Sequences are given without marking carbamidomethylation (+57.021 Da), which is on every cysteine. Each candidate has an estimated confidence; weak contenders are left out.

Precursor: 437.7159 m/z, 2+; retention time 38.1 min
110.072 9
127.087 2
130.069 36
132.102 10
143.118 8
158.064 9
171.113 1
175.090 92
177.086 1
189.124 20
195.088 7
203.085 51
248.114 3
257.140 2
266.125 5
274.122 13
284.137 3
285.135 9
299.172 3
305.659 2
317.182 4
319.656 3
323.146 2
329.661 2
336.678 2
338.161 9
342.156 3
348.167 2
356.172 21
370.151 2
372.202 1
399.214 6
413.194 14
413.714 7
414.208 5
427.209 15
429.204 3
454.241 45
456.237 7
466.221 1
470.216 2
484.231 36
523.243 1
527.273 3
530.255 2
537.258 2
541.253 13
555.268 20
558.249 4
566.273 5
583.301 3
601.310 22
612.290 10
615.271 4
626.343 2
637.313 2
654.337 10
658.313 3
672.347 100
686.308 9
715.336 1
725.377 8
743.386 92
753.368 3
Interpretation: MAAFHGAGL - confident
Modified residues: none
Molecular formula: C39H59N11O10S
Calculated mass: 873.4167 Da
Mass error: +0.6 ppm
Matched intensity: 71%
Species: Homo sapiens
Observed mass: 873.417 Da
Ions assigned:
m/z 672.347: y7
m/z 743.386: y8
m/z 175.090: a2
m/z 203.085: b2
m/z 454.241: y5
m/z 601.310: y6
m/z 356.172: int. AFH
m/z 189.124: y2
m/z 427.209: int. AAFH
m/z 413.194: int. AFHG
m/z 274.122: b3
m/z 132.102: y1
m/z 686.308: b7
m/z 285.135: int. FH
m/z 110.072: H immonium
m/z 195.088: int. HG
m/z 266.125: int. HGA
m/z 558.249: b5
m/z 317.182: y4
m/z 615.271: b6
m/z 658.313: a7
m/z 299.172: y4-H2O
m/z 342.156: int. FHG
m/z 429.204: precursor-NH3^2+
m/z 323.146: int. HGAG
m/z 336.678: y7^2+
m/z 530.255: a5
m/z 257.140: int. FH-CO
m/z 171.113: y2-H2O

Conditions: Organism of origin: Homo sapiens. Peptide fragmentation: HCD.